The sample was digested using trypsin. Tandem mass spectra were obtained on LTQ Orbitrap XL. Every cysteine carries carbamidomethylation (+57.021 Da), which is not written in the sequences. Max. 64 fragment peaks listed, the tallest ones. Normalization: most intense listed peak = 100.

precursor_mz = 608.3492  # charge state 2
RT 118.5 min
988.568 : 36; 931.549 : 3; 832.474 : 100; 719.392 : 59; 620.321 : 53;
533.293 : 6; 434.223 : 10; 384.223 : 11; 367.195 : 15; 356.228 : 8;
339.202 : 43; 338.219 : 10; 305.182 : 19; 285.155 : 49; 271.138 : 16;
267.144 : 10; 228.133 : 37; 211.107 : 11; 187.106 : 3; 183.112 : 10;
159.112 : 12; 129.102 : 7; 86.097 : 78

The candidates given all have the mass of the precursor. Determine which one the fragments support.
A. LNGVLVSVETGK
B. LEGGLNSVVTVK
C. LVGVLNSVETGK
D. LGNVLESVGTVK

The answer is LNGVLVSVETGK, option A. How many b and y ions does each candidate match? 11 for A, 0 for B, 4 for C and 5 for D.

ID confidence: very strong, 99%
Ions assigned: 305.18 (y3 +TGK); 434.22 (y4 +E); 533.29 (y5 +V); 620.32 (y6 +S); 719.39 (y7 +V); 832.47 (y8 +L); 931.55 (y9 +V); 988.57 (y10 +G); 228.13 (b2 +LN); 285.16 (b3 +G); 384.22 (b4 +V); 129.10 (y1-H2O); 187.11 (y2-NH3); 211.11 (b2-NH3); 267.14 (b3-H2O); 367.20 (b4-NH3); 356.23 (a4); 271.14 (internal-NGV); 86.10 (imm(L/I))